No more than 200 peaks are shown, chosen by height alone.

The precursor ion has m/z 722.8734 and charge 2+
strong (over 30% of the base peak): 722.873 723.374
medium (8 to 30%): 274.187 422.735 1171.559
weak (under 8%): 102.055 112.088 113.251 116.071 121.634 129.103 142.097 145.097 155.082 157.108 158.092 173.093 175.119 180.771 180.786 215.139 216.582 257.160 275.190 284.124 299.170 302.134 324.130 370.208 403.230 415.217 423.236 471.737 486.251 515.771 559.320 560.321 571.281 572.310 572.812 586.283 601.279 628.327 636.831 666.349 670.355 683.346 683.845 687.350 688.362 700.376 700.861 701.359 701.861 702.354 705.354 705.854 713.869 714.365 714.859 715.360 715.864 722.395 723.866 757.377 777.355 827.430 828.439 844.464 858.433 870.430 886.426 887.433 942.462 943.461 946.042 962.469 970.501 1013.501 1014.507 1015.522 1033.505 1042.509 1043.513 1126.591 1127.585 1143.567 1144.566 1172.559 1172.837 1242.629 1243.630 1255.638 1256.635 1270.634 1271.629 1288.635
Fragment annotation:
102.055: immonium E
112.088: immonium R-NH3
145.097: a2
155.082: b2-H2O
157.108: y1-H2O
158.092: y1-NH3
173.093: b2
175.119: y1
257.160: y2-NH3
274.187: y2
275.190: y2 13C
284.124: b3-H2O
302.134: b3
403.230: y3
415.217: b4
422.735: y7^2
423.236: y7^2 13C
471.737: y8-NH3^2
486.251: b5
515.771: y9^2
559.320: y5
560.321: y5 13C
572.310: y10^2
572.812: y10^2 13C
586.283: b11^2
601.279: b6
636.831: y11^2
670.355: y6-H2O
687.350: y12^2
688.362: y6
713.869: prec-H2O^2
714.365: prec-H2O^2 13C
722.873: prec^2
723.374: prec^2 13C
757.377: b7
827.430: y7-NH3
828.439: y7-NH3 13C
844.464: y7
858.433: a8
886.426: b8
887.433: b8 13C
942.462: y8-NH3
943.461: y8-NH3 13C
1013.501: y9-NH3
1014.507: y9-NH3 13C
1042.509: b10
1043.513: b10 13C
1126.591: y10-NH3
1127.585: y10-NH3 13C
1143.567: a11
1144.566: a11 13C
1171.559: b11
1172.559: b11 13C
1242.629: a12
1243.630: a12 13C
1255.638: y11-NH3
1256.635: y11-NH3 13C
1270.634: b12
1271.629: b12 13C
Interpretation: ATELADREGVEVR - almost certain, 99%
Chemical formula: C59H101N19O23
Monoisotopic mass: 1443.7318 Da
Error: +0.3 ppm
Protein match: Translation initiation factor IF-2 (infB, Q0RDS4)
Protein's organism: Frankia alni
Probable second peptide in the scan: LGQIAGKPMDTTGR (2+), giving b3 299.170, y7 777.355, y9 962.469, y10 1033.505

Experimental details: Species: Frankia alni ACN14a. Sample conditions: strain: ACN14a. Enzyme: trypsin. Run on Q Exactive.